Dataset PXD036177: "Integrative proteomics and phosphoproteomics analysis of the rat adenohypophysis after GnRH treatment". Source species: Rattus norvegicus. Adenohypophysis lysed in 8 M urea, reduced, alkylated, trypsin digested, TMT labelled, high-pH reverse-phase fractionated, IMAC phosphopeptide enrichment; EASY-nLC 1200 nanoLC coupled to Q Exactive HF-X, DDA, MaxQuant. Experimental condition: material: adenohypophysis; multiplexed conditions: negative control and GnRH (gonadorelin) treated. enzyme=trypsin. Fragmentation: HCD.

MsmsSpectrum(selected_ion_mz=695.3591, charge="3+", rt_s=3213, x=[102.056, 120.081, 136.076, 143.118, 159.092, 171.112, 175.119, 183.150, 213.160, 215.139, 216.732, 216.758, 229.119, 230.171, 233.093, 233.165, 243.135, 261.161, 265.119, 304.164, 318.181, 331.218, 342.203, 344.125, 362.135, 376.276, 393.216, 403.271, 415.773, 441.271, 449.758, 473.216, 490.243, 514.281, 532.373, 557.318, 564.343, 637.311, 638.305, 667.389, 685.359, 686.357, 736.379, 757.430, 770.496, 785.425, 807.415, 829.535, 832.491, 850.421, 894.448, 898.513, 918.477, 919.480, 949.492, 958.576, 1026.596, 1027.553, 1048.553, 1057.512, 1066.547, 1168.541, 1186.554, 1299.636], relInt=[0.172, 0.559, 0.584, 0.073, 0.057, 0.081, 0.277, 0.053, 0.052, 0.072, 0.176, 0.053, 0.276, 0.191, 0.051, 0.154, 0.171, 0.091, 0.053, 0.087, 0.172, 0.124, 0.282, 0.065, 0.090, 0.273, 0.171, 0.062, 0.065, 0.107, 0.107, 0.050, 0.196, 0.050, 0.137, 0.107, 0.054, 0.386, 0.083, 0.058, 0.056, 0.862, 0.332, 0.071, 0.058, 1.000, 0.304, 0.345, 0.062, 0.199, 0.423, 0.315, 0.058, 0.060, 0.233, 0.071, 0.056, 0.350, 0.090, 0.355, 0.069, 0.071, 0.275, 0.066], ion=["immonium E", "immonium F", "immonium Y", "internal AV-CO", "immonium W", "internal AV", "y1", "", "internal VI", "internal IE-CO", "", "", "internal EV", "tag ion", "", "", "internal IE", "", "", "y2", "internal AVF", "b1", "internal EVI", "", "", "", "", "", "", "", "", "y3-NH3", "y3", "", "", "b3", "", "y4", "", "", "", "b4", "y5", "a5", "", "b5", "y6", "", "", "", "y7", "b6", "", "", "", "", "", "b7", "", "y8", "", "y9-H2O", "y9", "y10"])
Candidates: {"(+229.16)-TPEEVIEYSAVFWER": 0.99}
PTMs: a TMT 6/10/11-plex tag on the N-terminus
Error: +4.3 ppm
Intensity explained: 72%
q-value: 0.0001
From protein: SWI/SNF related, matrix associated, actin dependent regulator of chromatin, subfamily a, member 5 (Smarca5, A0A8I5ZQQ5)
Neutral mass: 2083.055 Da